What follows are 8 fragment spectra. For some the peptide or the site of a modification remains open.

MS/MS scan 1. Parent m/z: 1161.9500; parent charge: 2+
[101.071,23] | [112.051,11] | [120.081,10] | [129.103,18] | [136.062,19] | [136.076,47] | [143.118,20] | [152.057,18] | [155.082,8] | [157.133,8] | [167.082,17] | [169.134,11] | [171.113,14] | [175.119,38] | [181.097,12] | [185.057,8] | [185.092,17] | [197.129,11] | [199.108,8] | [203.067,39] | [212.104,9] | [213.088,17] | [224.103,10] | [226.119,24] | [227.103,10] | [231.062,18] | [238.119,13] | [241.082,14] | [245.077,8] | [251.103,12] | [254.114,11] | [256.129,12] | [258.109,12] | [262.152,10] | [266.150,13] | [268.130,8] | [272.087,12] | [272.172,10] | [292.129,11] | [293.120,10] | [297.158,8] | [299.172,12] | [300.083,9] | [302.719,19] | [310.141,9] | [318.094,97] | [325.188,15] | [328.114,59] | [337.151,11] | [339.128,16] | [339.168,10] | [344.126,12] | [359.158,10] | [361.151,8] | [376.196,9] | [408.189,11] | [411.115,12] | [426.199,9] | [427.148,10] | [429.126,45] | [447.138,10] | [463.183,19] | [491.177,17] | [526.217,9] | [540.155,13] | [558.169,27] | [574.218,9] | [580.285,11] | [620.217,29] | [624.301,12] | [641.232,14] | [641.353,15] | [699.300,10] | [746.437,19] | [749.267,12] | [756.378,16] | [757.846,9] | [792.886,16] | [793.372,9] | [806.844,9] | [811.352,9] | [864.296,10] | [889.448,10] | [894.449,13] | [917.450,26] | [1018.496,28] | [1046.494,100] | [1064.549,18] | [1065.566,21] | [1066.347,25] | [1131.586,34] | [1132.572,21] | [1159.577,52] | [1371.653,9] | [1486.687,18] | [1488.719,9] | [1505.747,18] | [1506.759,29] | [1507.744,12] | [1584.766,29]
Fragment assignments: 171.113 b2 | 299.172 b3 | 917.450 b8 | 1046.494 b9 | 1159.577 b10 | 1371.653 b12 | 1486.687 b13 | 203.067 y2-H3PO4 | 318.094 y3-H3PO4 | 447.138 y4-H3PO4 | 1066.347 y9-H3PO4 | 143.118 a2 | 1018.496 a9 | 1131.586 a10 | 328.114 internal PDD | 491.177 internal PDDY | 620.217 internal PDDYE | 749.267 internal PDDYEE | 101.071 imm. Q | 120.081 imm. F | 136.076 imm. Y
Candidate peptides:
1) AVQEGRFEELPDDYEEDS(+79.97)D, very strong, 99%

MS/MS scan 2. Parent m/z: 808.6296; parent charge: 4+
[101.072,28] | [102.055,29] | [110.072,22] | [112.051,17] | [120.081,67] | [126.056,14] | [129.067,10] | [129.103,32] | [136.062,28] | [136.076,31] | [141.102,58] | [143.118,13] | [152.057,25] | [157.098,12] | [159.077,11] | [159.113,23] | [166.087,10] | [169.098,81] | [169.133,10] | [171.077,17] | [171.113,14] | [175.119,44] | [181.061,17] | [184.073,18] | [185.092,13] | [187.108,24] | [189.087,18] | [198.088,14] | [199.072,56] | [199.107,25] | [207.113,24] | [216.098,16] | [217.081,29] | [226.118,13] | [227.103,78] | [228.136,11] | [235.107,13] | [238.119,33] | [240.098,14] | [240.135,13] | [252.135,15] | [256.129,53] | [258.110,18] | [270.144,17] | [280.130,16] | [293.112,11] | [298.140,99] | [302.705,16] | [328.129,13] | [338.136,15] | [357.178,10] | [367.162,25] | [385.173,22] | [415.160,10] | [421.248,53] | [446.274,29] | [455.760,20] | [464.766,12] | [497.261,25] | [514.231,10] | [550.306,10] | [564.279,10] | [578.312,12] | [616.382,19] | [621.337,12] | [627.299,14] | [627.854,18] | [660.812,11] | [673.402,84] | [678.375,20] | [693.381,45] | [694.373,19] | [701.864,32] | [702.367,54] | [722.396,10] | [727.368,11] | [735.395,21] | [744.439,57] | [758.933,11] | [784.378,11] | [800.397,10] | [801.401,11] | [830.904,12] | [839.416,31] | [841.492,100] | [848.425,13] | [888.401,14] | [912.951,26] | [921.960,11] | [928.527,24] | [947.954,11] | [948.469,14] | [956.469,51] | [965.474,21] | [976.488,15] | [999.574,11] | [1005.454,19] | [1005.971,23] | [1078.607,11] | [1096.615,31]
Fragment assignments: 175.119 y1 | 446.274 y4 | 616.382 y6 | 673.402 y7 | 744.439 y8 | 841.492 y9 | 421.248 y9^2 | 928.527 y10 | 464.766 y10^2 | 999.574 y11 | 1096.615 y12 | 171.113 b2 | 550.306 b5 | 621.337 b6 | 722.396 b7 | 455.760 y10-H2O^2 | 1078.607 y12-H2O | 976.488 b11-H3PO4 | 660.812 b14-H3PO4^2 | 143.118 a2 | 198.088 internal TGG-H2O | 216.098 internal TGG | 226.118 internal PAG | 228.136 internal GGI | 238.119 internal PAS-H2O | 240.135 internal APA | 256.129 internal PAS | 280.130 internal PEA-H2O | 298.140 internal PEA | 101.072 imm. Q | 102.055 imm. E | 110.072 imm. H | 136.076 imm. Y
Candidate peptides:
1) GLELHATGGS(+79.97)ASQEQYEPEAPASPAGGISALR, very weak, 30%
2) GLELHATGGSAS(+79.97)QEQYEPEAPASPAGGISALR, very weak, 30%
3) GLELHAT(+79.97)GGSASQEQYEPEAPASPAGGISALR, very weak, 20%
4) GLELHATGGSASQEQY(+79.97)EPEAPASPAGGISALR, very weak, 5%
The site of the modification is ambiguous.

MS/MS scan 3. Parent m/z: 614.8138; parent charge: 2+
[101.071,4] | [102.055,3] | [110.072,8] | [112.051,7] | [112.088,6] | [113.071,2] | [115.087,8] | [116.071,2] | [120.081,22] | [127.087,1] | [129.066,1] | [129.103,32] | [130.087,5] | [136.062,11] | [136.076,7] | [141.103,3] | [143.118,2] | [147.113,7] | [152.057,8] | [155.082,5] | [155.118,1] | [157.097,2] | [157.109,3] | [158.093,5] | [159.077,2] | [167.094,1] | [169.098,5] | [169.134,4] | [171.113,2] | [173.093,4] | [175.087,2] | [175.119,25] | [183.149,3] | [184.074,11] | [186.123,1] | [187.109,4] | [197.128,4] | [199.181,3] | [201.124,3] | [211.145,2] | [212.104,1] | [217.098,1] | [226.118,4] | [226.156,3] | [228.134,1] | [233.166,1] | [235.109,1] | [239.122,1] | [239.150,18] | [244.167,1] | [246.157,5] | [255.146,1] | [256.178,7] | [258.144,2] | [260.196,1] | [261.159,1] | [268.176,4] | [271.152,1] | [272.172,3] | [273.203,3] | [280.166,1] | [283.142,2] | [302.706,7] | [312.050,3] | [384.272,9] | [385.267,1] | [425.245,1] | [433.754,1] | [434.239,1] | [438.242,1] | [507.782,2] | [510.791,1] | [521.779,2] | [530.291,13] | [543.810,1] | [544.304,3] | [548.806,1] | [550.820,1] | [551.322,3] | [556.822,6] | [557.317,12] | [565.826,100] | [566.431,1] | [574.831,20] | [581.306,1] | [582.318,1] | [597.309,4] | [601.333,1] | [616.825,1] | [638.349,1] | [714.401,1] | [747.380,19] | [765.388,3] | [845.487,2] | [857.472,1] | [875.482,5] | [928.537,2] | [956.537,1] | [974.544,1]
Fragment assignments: 175.119 y1 | 246.157 y2 | 434.239 y4 | 581.306 y5 | 256.178 b2 | 384.272 b3 | 157.109 y1-H2O | 158.093 y1-NH3 | 747.380 y7-H3PO4 | 875.482 y8-H3PO4 | 438.242 y8-H3PO4^2 | 239.150 b2-NH3 | 956.537 b9-H3PO4 | 565.826 precursor-H3PO4^2 | 155.082 internal TA-H2O | 173.093 internal TA | 217.098 internal FS-H2O | 226.156 internal KP | 235.109 internal FS | 112.088 imm. R-NH3 | 120.081 imm. F
Candidate peptides:
1) VRKPS(+79.97)FSTAR, very strong, 98%

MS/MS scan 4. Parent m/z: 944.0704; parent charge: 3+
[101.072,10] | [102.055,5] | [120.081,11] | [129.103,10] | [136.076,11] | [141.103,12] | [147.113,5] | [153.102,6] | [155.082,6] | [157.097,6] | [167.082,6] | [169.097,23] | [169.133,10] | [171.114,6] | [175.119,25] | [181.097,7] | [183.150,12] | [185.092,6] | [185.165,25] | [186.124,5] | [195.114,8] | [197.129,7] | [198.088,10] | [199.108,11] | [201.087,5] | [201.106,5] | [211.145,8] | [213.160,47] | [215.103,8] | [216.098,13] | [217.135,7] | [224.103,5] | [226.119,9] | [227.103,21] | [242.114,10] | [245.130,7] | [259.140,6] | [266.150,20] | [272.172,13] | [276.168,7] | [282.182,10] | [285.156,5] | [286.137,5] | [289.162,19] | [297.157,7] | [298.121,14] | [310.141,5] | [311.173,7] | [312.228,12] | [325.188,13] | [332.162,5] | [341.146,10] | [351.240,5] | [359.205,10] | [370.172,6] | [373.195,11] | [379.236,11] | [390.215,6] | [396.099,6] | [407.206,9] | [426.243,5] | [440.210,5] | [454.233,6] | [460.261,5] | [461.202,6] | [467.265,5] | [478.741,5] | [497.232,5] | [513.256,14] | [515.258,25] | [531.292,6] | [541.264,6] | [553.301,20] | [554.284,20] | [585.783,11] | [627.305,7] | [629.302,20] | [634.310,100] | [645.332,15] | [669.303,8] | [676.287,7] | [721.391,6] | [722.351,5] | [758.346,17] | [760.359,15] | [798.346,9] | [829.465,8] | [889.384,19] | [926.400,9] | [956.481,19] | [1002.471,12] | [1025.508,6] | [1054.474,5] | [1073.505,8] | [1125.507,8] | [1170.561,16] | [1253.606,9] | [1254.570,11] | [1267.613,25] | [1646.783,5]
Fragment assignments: 175.119 y1 | 272.172 y2 | 359.205 y3 | 531.292 y5 | 266.150 y5^2 | 645.332 y6 | 760.359 y7 | 956.481 y9 | 478.741 y9^2 | 676.287 y12^2 | 1025.508 y10-H3PO4 | 513.256 y10-H3PO4^2 | 1253.606 y12-H3PO4 | 627.305 y12-H3PO4^2 | 298.121 b3-H2O | 101.072 imm. Q | 120.081 imm. F
Candidate peptides:
1) MSPLNTDSSPFQSSPMS(+79.97)PVDNATSPR, strong, 90%

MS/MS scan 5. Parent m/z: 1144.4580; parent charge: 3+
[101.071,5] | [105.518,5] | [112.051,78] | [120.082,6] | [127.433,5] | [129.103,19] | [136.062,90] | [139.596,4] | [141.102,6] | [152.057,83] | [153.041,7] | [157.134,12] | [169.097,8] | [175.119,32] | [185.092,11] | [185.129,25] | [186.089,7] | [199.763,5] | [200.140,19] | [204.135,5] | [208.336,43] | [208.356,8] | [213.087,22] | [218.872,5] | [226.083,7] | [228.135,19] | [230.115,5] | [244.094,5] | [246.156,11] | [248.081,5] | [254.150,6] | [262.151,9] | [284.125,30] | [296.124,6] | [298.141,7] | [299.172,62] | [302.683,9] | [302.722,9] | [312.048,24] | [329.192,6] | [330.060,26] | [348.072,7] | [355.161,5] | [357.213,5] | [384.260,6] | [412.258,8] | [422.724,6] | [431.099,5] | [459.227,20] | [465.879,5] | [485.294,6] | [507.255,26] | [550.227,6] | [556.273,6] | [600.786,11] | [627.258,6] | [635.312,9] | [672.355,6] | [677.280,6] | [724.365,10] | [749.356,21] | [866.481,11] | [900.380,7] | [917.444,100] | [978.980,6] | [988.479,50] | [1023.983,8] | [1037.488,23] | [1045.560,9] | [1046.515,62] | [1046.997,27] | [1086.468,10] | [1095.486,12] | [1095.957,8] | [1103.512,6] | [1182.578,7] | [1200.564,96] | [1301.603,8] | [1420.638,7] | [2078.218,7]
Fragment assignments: 175.119 y1 | 262.151 y2 | 507.255 y5 | 635.312 y6 | 749.356 y7 | 917.444 y9 | 459.227 y9^2 | 988.479 y10 | 1103.512 y11 | 1200.564 y12 | 600.786 y12^2 | 1301.603 y13 | 185.129 b2 | 299.172 b3 | 412.258 b4 | 157.134 a2 | 384.260 a4 | 284.125 internal PDA | 355.161 internal DAPA | 101.071 imm. Q
Candidate peptides:
1) IANLDDDDS(+79.97)VHS(+79.97)TENDQTTPDAPANQSSASR, very weak, 25%
2) IANLDDDDS(+79.97)VHST(+79.97)ENDQTTPDAPANQSSASR, very weak, 15%
3) IANLDDDDSVHS(+79.97)T(+79.97)ENDQTTPDAPANQSSASR, very weak, 10%
4) IANLDDDDS(+79.97)VHSTENDQT(+79.97)TPDAPANQSSASR, very weak, 10%
The site of the modification is ambiguous.

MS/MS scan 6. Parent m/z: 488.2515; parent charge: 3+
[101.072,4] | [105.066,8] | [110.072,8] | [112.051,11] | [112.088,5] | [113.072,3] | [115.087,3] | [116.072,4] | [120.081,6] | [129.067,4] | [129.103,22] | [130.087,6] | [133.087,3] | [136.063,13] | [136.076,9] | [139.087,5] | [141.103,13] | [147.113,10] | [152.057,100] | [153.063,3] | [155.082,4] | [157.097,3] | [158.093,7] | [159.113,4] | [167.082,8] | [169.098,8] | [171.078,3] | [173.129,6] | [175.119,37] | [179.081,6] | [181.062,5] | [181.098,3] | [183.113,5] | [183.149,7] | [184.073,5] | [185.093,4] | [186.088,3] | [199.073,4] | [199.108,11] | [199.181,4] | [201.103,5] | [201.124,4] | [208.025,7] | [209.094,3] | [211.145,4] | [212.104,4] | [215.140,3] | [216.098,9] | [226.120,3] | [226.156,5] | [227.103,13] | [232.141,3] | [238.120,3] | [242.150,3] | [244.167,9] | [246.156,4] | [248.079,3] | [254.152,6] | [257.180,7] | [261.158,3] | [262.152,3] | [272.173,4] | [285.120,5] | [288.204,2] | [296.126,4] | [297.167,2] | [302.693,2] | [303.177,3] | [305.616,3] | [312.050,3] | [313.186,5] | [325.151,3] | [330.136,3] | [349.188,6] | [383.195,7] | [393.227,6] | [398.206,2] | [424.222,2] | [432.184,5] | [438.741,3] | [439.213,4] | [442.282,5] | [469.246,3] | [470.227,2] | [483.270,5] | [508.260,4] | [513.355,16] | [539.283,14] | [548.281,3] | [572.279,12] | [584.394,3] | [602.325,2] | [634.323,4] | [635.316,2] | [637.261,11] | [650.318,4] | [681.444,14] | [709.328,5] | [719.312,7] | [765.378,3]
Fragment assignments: 175.119 y1 | 513.355 y4 | 257.180 y4^2 | 584.394 y5 | 681.444 y6 | 216.098 b2 | 158.093 y1-NH3 | 199.073 b2-NH3 | 285.120 b3-H3PO4 | 398.206 b4-H3PO4 | 469.246 b5-H3PO4 | 101.072 imm. Q | 112.088 imm. R-NH3
Candidate peptides:
1) SQS(+79.97)LANTPAPIKR, weak, 60%
2) SQSLANT(+79.97)PAPIKR, weak, 40%
The site of the modification is ambiguous.

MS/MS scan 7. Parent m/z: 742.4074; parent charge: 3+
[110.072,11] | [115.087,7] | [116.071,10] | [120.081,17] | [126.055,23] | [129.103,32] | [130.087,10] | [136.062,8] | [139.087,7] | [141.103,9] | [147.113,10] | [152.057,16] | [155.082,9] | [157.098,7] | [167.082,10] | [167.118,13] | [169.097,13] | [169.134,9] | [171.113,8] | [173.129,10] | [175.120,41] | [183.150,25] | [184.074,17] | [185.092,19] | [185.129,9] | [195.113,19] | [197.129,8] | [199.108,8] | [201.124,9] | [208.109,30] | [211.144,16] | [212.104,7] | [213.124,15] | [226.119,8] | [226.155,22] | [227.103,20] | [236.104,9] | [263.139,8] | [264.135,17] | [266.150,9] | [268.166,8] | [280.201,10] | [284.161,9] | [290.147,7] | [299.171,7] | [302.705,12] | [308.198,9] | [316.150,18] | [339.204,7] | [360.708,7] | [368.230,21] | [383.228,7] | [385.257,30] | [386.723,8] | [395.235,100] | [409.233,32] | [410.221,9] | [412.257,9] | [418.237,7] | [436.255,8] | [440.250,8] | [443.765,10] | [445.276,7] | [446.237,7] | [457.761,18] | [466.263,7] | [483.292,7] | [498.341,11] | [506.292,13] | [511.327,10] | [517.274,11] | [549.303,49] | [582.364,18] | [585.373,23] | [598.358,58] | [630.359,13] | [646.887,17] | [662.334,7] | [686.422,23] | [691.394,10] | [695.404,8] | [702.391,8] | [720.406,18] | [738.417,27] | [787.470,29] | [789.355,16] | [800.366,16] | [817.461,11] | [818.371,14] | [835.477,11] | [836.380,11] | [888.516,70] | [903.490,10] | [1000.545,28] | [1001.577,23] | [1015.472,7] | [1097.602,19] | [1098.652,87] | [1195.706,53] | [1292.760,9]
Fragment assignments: 175.120 y1 | 385.257 y3 | 498.341 y4 | 585.373 y5 | 686.422 y6 | 787.470 y7 | 888.516 y8 | 1098.652 y10 | 1195.706 y11 | 598.358 y11^2 | 1292.760 y12 | 646.887 y12^2 | 695.404 y13^2 | 226.155 b2 | 157.098 b3^2 | 412.257 b4 | 511.327 b5 | 582.364 b6 | 368.230 y3-NH3 | 436.255 y8-NH3^2 | 395.235 b4-NH3 | 738.417 b8-H3PO4 | 835.477 b9-H3PO4 | 418.237 b9-H3PO4^2 | 167.082 internal PS-H2O | 167.118 internal PP-CO | 171.113 internal VA | 173.129 internal SI-CO | 183.150 internal PI-CO | 185.092 internal PS | 195.113 internal PP | 201.124 internal SI | 211.144 internal PI | 266.150 internal PSV-H2O | 284.161 internal PSV | 308.198 internal PPI | 383.228 internal PSVV
Candidate peptides:
1) KPSVVASS(+79.97)PPPPITTTSIPIR, weak, 50%
2) KPSVVAS(+79.97)SPPPPITTTSIPIR, weak, 40%
The site of the modification is ambiguous.

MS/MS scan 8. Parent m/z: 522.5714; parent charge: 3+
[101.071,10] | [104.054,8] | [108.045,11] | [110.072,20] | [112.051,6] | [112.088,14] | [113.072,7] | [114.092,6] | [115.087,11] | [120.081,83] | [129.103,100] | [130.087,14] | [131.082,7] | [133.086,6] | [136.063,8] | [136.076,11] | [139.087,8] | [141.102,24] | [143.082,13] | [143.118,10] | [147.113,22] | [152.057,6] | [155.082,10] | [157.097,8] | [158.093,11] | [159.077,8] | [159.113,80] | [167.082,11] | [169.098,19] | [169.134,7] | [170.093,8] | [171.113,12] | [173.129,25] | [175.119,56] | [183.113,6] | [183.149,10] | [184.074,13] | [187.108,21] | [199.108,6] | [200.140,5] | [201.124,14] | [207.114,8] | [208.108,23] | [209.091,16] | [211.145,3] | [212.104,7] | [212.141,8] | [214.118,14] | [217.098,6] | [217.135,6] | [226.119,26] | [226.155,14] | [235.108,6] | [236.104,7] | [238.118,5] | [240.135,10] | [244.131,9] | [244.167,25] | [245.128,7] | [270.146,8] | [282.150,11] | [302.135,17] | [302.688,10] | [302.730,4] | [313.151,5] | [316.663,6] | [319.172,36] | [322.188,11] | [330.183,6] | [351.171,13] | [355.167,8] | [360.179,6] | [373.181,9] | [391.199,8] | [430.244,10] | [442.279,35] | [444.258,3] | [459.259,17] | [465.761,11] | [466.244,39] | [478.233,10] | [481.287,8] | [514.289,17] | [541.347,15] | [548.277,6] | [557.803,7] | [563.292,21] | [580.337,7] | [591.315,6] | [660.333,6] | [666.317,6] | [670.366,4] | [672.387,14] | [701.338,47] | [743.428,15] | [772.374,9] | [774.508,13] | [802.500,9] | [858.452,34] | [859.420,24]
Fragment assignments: 175.119 y1 | 319.172 y3 | 466.244 y4 | 563.292 y5 | 282.150 y5^2 | 244.131 b2 | 391.199 b3 | 478.233 b4 | 591.315 b5 | 158.093 y1-NH3 | 245.128 y2-NH3 | 316.663 y6-H3PO4^2 | 360.179 y7-H3PO4^2 | 226.119 b2-H2O | 373.181 b3-H2O | 660.333 b6-H2O | 112.088 imm. R-NH3 | 120.081 imm. F
Candidate peptides:
1) DKFSLSASS(+79.97)PFGSR, moderate, 80%
2) DKFSLSAS(+79.97)SPFGSR, very weak, 15%
The site of the modification is ambiguous.

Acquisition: Origin (species): Neurospora crassa. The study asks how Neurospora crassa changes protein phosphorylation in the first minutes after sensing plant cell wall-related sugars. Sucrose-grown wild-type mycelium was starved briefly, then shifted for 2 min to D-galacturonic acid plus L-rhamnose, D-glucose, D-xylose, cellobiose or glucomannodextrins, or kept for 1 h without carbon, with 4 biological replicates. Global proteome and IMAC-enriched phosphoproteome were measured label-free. Digestion enzyme: trypsin. The instrument in this experiment was Q Exactive.